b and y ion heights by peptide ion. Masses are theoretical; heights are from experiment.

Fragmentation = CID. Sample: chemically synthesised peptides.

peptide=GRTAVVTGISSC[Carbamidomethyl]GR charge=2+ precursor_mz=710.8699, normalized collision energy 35
214.130 (43) b2; 232.140 (81) y2; 315.178 (256) b3; 343.203 (112) b7^2+; 386.215 (76) b4;
392.171 (121) y3; 419.198 (17) y8^2+; 428.256 (93) b9^2+; 471.772 (121) b10^2+; 479.203 (117) y4;
485.283 (321) b5; 515.288 (55) b11^2+; 518.266 (158) y10^2+; 566.235 (468) y5; 584.352 (410) b6;
595.303 (206) b12^2+; 604.309 (142) y12^2+; 679.319 (860) y6; 682.359 (254) y13^2+; 685.399 (273) b7;
736.341 (410) y7; 742.421 (329) b8; 837.388 (999) y8; 855.505 (468) b9; 936.457 (966) y9;
942.537 (202) b10; 1029.569 (233) b11; 1035.525 (404) y10; 1106.562 (447) y11; 1189.599 (317) b12;
1207.610 (709) y12; 1246.621 (274) b13

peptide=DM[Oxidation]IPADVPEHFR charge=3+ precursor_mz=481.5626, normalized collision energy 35
161.597 (1) y2^2+; 175.119 (15) y1; 230.127 (10) y3^2+; 263.070 (604) b2; 294.648 (65) y4^2+;
322.187 (16) y2; 343.174 (190) y5^2+; 376.154 (446) b3; 392.709 (999) y6^2+; 450.222 (42) y7^2+;
459.246 (45) y3; 473.206 (65) b4; 544.244 (10) b5; 561.250 (10) b10^2+; 588.289 (28) y4;
590.809 (690) y10^2+; 634.784 (5) b11^2+; 659.271 (238) b6; 664.327 (13) y11^2+; 685.342 (205) y5;
758.339 (55) b7; 784.410 (25) y6; 855.392 (1) b8; 899.437 (19) y7; 970.474 (7) y8;
984.434 (1) b9; 1067.527 (1) y9

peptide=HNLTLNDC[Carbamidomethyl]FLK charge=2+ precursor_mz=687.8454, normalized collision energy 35
252.109 (343) b2; 260.197 (39) y2; 290.166 (1) b5^2+; 341.665 (2) y5^2+; 347.188 (308) b6^2+;
365.193 (118) b3; 404.701 (23) b7^2+; 407.265 (54) y3; 466.241 (61) b4; 484.716 (8) b8^2+;
505.752 (5) y8^2+; 558.251 (23) b9^2+; 562.294 (27) y9^2+; 567.296 (469) y4; 579.325 (78) b5;
614.793 (8) b10^2+; 619.316 (31) y10^2+; 682.323 (31) y5; 693.368 (18) b6; 796.366 (256) y6;
808.395 (353) b7; 909.450 (336) y7; 968.425 (67) b8; 1010.498 (855) y8; 1115.494 (151) b9;
1123.582 (999) y9; 1228.578 (220) b10; 1237.625 (679) y10

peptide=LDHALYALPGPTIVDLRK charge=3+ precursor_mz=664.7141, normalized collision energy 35
229.118 (5) b2; 266.166 (1) y4^2+; 303.214 (12) y2; 357.184 (4) b6^2+; 366.177 (56) b3;
372.242 (11) y6^2+; 392.703 (6) b7^2+; 416.298 (125) y3; 422.766 (11) y7^2+; 437.214 (94) b4;
449.245 (18) b8^2+; 471.293 (89) y8^2+; 499.803 (28) y9^2+; 526.282 (12) b10^2+; 531.325 (52) y4;
548.330 (999) y10^2+; 550.298 (146) b5; 604.872 (105) y11^2+; 625.332 (23) b12^2+; 630.393 (139) y5;
640.390 (178) y12^2+; 713.362 (94) b6; 721.922 (387) y13^2+; 731.409 (9) b14^2+; 743.477 (54) y6;
778.464 (328) y14^2+; 784.399 (177) b7; 788.922 (38) b15^2+; 813.983 (222) y15^2+; 844.525 (32) y7;
845.464 (12) b16^2+; 882.512 (29) y16^2+; 897.483 (390) b8; 923.515 (19) b17^2+; 940.025 (7) y17^2+;
941.578 (55) y8; 994.536 (6) b9; 998.599 (58) y9; 1051.557 (21) b10; 1095.652 (126) y10;
1208.736 (3) y11; 1249.658 (4) b12; 1279.773 (1) y12; 1362.742 (1) b13; 1442.837 (1) y13;
1576.837 (1) b15

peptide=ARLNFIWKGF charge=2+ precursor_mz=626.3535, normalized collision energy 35
223.108 (45) y2; 228.146 (11) b2; 301.674 (4) b5^2+; 341.230 (9) b3; 351.203 (201) y3;
358.216 (5) b6^2+; 399.221 (1) y6^2+; 451.256 (45) b7^2+; 455.272 (40) b4; 456.242 (12) y7^2+;
515.303 (24) b8^2+; 537.282 (172) y4; 543.814 (530) b9^2+; 602.341 (139) b5; 650.366 (24) y5;
715.425 (846) b6; 797.434 (15) y6; 901.504 (999) b7; 911.477 (9) y7; 1024.562 (15) y8;
1029.599 (142) b8; 1086.621 (12) b9

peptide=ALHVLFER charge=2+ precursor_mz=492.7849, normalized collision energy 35
175.119 (23) y1; 185.128 (8) b2; 211.132 (1) b4^2+; 304.162 (71) y2; 322.187 (200) b3;
332.195 (5) y5^2+; 341.208 (1) b6^2+; 400.724 (999) y6^2+; 405.729 (1) b7^2+; 421.256 (122) b4;
451.230 (108) y3; 457.266 (43) y7^2+; 534.340 (63) b5; 564.314 (300) y4; 663.382 (299) y5;
681.408 (17) b6; 800.441 (80) y6; 810.451 (22) b7; 913.525 (1) y7

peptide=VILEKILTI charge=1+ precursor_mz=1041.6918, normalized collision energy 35
326.244 (21) b3; 455.286 (107) b4; 459.318 (1) y4; 583.381 (149) b5; 587.413 (47) y5;
696.465 (675) b6; 716.455 (55) y6; 809.549 (979) b7; 829.539 (45) y7; 910.597 (999) b8

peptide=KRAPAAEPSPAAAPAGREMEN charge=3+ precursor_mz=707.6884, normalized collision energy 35
227.150 (6) b4^2+; 262.103 (6) y2; 285.203 (4) b2; 298.187 (5) b6^2+; 356.240 (8) b3;
362.709 (16) b7^2+; 368.158 (4) y6^2+; 393.144 (10) y3; 403.677 (4) y7^2+; 411.235 (23) b8^2+;
452.203 (190) y8^2+; 454.751 (52) b9^2+; 487.722 (53) y9^2+; 503.277 (19) b10^2+; 522.186 (8) y4;
523.240 (13) y10^2+; 524.330 (16) b5; 538.796 (111) b11^2+; 574.315 (197) b12^2+; 595.367 (107) b6;
607.285 (364) y12^2+; 609.833 (768) b13^2+; 650.801 (30) y13^2+; 658.359 (72) b14^2+; 678.288 (45) y5;
693.878 (55) b15^2+; 699.328 (94) y14^2+; 722.389 (18) b16^2+; 724.410 (219) b7; 735.309 (70) y6;
799.367 (7) y16^2+; 800.439 (27) b17^2+; 806.346 (54) y7; 821.463 (20) b8; 834.886 (15) y17^2+;
864.961 (21) b18^2+; 883.412 (9) y18^2+; 903.399 (999) y8; 908.495 (115) b9; 930.481 (134) b19^2+;
974.436 (177) y9; 995.002 (353) b20^2+; 996.981 (55) y20^2+; 1005.548 (9) b10; 1045.473 (86) y10;
1076.585 (16) b11; 1116.510 (21) y11; 1147.622 (29) b12; 1213.563 (46) y12; 1218.659 (113) b13;
1300.595 (9) y13; 1397.648 (6) y14; 1443.770 (1) b16; 1526.690 (1) y15; 1668.765 (1) y17

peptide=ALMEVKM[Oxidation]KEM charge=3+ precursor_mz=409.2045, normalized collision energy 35
150.058 (27) y1; 185.128 (80) b2; 204.102 (2) y3^2+; 279.101 (17) y2; 316.169 (1) b3;
336.691 (21) b6^2+; 341.667 (4) y5^2+; 391.201 (342) y6^2+; 445.212 (7) b4; 455.722 (17) y7^2+;
474.256 (9) b8^2+; 521.242 (999) y8^2+; 538.778 (68) b9^2+; 544.280 (2) b5; 554.231 (45) y4;
577.785 (149) y9^2+; 672.375 (6) b6; 682.326 (2) y5; 819.410 (1) b7; 910.437 (1) y7